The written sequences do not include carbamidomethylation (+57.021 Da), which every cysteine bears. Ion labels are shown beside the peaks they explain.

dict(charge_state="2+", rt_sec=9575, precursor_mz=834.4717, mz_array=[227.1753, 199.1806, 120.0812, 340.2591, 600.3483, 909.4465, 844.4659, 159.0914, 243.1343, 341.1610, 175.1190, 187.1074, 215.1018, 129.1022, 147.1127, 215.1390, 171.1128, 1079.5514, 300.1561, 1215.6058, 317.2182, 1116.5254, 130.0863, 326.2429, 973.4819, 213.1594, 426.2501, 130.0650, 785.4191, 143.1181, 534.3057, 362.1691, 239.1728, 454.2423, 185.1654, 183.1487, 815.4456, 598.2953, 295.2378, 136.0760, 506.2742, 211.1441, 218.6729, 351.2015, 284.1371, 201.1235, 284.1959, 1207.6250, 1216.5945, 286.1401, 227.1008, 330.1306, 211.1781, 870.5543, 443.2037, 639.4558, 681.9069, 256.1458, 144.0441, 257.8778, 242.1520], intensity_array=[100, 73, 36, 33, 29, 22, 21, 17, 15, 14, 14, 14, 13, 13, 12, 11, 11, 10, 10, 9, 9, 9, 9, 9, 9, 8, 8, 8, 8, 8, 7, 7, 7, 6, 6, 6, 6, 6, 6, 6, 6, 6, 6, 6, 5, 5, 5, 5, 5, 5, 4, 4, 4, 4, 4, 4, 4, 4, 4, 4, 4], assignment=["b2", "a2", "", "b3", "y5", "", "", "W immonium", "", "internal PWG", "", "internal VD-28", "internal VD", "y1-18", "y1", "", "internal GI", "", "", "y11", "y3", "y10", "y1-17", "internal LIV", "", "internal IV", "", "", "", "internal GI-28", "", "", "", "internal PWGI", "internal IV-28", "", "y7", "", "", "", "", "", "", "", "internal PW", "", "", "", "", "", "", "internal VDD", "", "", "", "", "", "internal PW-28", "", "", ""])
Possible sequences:
- LLLIVDDATNPWGIK - secure
Modifications: none
Theoretical neutral mass: 1666.9294 Da
Error: -0.3 ppm
Share of listed intensity explained: 58%
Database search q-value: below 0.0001
Organism: Proteus mirabilis
Neutral mass: 1666.929 Da

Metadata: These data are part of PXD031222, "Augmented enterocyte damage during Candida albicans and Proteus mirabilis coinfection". The study covers Candida albicans and Proteus mirabilis HI4320. Sample details: strain: HI4320; medium: KBM cell culture medium; treatment: none (unconditioned medium); time: 5 h. Proteolysis was carried out with trypsin. MS used: Q Exactive HF.